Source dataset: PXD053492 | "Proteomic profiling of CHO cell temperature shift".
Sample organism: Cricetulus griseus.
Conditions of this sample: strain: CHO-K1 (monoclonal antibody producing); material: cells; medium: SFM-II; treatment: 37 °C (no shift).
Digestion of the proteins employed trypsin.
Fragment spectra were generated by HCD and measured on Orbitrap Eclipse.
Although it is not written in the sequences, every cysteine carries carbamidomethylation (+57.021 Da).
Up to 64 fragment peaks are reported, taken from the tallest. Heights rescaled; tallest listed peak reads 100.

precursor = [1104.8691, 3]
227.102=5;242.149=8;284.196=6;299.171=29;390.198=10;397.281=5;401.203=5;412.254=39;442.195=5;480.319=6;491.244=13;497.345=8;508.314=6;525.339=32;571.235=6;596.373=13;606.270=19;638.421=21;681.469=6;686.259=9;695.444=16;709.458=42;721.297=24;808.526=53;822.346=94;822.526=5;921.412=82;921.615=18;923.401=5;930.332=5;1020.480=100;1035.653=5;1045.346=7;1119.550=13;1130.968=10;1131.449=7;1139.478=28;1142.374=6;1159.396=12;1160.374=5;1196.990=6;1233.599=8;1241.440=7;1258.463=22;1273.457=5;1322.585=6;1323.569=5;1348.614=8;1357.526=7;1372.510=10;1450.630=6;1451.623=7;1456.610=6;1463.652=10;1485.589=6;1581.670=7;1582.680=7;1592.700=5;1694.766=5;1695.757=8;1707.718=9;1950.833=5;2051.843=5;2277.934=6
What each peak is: 1020.48 [y9], 822.35 [y7], 921.41 [y8], 808.53 [b8], 709.46 [b7], 412.25 [b4], 525.34 [b5], 299.17 [b3], 1139.48 [y20++], 721.30 [y6], 638.42 [b6], 606.27 [y5], 921.62 [b9], 1119.55 [y10], 491.24 [y4], 1130.97 [y20-NH3++], 390.20 [y3], 1463.65 [y13], 686.26 [int(PETNED)], 1707.72 [y15], 1348.61 [y12], 242.15 [int(LQ)], 497.35 [a5], 1233.60 [y11], 571.24 [int(PETNE)], 284.20 [int(LAV)], 508.31 [b5-NH3], 681.47 [a7], 2277.93 [y20], 397.28 [int(ILAV)], 1035.65 [b10], 227.10 [int(PE)], 2051.84 [y18], 442.20 [int(NPET)], 1592.70 [y14]
Leading candidate: GLQLILAVLNPETNEDEDDNVVVTDDTNEK [0.99]
PTMs: none
Molecular formula: C139H226N36O57
Calculated mass: 3311.5893 Da
Bond coverage: 22 of 29
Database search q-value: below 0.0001
Stretches of unproven order: G1-Q3, P11-E12, T13-E15, N28-K30